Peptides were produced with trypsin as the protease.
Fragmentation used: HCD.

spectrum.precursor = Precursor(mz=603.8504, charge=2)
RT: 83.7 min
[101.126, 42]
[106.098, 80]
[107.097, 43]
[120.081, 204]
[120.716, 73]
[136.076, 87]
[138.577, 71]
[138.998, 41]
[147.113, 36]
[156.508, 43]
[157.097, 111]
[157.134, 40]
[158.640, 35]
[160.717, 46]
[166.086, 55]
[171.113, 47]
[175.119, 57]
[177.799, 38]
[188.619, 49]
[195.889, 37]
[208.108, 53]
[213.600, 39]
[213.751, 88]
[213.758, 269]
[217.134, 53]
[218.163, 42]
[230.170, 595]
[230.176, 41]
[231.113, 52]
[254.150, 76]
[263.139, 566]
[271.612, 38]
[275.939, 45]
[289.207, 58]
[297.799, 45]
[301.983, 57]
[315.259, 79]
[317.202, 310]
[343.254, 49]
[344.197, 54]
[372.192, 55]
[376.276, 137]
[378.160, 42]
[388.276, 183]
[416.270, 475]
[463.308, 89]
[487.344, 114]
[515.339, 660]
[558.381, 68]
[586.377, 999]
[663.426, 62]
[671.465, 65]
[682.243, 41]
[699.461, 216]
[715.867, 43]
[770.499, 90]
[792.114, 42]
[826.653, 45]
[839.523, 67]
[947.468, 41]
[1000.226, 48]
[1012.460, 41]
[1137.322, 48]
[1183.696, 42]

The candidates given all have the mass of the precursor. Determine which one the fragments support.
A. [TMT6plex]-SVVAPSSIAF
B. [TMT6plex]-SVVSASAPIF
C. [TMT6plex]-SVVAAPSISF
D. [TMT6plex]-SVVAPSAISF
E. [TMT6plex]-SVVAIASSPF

(E)

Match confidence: high, 99%
Peak labels:
166.086	y1
263.139	y2
317.202	b1
416.270	b2
515.339	b3
586.377	b4
699.461	b5
770.499	b6
839.523	b7-H2O
289.207	a1
388.276	a2
487.344	a3
558.381	a4
671.465	a5
171.113	internal-VA
120.081	imm F
230.170	tag ion